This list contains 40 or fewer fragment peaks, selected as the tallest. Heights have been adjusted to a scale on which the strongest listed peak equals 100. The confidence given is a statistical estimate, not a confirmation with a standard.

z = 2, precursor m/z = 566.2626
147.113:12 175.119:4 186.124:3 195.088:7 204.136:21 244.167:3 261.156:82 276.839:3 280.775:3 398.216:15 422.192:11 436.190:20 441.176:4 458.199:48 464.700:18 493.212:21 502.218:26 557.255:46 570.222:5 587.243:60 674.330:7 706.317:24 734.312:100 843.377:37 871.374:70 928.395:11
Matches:
#1 REGDEFHGGK (99%)
Chemical formula: C47H70N16O17 | Theoretical neutral mass: 1130.5105 Da | Precursor error: +0.1 ppm | Bond coverage: 6 of 9 | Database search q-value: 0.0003 | Neutral mass: 1130.511 Da | Order not shown by the fragments: R1-D4
What each peak is: 147.113 [y1+]; 186.124 [y2-H2O+]; 195.088 [internal-HG]; 204.136 [y2+]; 261.156 [y3+]; 398.216 [y4+]; 436.190 [b7++]; 441.176 [b4-NH3+]; 458.199 [b4+]; 464.700 [b8++]; 493.212 [b9++]; 557.255 [prec-H2O++]; 570.222 [b5-NH3+]; 587.243 [b5+]; 674.330 [y6+]; 706.317 [a6+]; 734.312 [b6+]; 843.377 [a7+]; 871.374 [b7+]; 928.395 [b8+]

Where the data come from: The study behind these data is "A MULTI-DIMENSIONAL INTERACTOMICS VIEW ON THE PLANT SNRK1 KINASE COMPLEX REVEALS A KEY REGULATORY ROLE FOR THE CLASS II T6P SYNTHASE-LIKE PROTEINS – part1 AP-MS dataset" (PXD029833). This one is from Arabidopsis thaliana. Proteins were proteolysed with trypsin.